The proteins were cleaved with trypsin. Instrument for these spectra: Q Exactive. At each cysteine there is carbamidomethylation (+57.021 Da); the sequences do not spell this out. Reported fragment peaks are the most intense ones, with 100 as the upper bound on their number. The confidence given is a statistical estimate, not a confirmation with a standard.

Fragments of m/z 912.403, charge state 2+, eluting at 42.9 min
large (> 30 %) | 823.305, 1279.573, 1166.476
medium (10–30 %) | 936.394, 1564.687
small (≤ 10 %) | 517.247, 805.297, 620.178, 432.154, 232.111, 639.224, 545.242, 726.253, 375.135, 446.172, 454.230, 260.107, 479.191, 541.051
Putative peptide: CVDGIITEIPSCCDGK (99%)
Theoretical neutral mass: 1822.7900 Da
Explained intensity: 99%
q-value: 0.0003
Order not fixed by the main ion series: C1-V2, T7-E8, C13-K16
Labelled peaks: 232.11 = a2, 260.11 = b2, 375.14 = b3, 432.15 = b4, 479.19 = y4, 517.25 = a5, 545.24 = b5, 620.18 = internal PSCCD, 639.22 = y5, 726.25 = y6, 805.30 = y7-H2O, 823.31 = y7, 936.39 = y8, 1166.48 = y10, 1279.57 = y11, 1564.69 = y14